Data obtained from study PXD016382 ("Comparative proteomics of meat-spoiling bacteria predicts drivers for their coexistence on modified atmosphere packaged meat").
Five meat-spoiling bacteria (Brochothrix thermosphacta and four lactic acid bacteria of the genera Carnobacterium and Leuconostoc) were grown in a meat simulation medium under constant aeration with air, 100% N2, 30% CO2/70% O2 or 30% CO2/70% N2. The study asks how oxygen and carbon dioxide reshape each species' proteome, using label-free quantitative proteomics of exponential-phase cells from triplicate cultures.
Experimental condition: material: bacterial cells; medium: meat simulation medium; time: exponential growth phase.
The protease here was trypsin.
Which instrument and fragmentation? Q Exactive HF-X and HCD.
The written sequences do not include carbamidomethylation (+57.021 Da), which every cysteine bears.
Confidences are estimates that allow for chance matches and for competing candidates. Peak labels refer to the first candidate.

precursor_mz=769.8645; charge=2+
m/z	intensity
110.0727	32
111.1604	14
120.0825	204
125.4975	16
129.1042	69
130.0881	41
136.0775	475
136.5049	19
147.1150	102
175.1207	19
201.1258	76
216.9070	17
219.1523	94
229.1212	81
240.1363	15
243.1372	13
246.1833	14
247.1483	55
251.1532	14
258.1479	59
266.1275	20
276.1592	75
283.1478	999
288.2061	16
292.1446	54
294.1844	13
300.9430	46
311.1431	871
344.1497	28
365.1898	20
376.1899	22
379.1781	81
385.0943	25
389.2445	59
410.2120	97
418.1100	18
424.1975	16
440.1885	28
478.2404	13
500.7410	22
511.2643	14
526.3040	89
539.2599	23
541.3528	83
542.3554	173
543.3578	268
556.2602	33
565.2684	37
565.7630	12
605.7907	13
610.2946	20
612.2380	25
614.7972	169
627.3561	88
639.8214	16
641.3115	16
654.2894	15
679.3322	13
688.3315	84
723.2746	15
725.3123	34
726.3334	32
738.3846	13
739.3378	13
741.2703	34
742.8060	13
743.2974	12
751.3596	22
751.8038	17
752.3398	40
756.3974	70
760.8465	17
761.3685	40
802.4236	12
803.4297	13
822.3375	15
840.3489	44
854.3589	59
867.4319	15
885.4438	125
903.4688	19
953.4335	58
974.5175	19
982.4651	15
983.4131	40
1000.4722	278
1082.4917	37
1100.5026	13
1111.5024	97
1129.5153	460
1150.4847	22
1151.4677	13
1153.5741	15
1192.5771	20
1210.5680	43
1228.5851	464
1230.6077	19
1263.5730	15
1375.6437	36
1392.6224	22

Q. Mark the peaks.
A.
147.1150	y1 +K
276.1592	y2 +E
389.2445	y3 +I
526.3040	y4 +H
627.3561	y5 +T
756.3974	y6 +E
885.4438	y7 +E
1000.4722	y8 +D
500.7410	y8++
1129.5153	y9 +E
1228.5851	y10 +V
614.7972	y10++
688.3315	y11++ +F
311.1431	b2 +YF
410.2120	b3 +V
539.2599	b4 +E
654.2894	b5 +D
1150.4847	b9
1263.5730	b10 +I
1392.6224	b11 +E
129.1042	y1-H2O
130.0881	y1-NH3
258.1479	y2-H2O
738.3846	y6-H2O
867.4319	y7-H2O
982.4651	y8-H2O
1111.5024	y9-H2O
556.2602	y9-H2O++
1210.5680	y10-H2O
605.7907	y10-H2O++
679.3322	y11-H2O++
283.1478	a2
511.2643	a4
201.1258	internal VE-CO
219.1523	internal FV-CO
229.1212	internal VE
243.1372	internal IE
247.1483	internal FV
251.1532	internal HI
344.1497	internal VED
376.1899	internal FVE
110.0727	Imm-H
120.0825	Imm-F
136.0775	Imm-Y

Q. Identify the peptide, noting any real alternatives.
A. YFVEDEETHIEK (99%)

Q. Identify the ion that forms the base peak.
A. At m/z 283.1478 the ion is a2, which denotes the first 2 residues (YF), charge 1+, minus CO.

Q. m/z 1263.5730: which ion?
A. m/z 1263.5730, ion b10, the first 10 residues (YFVEDEETHI), charge 1+.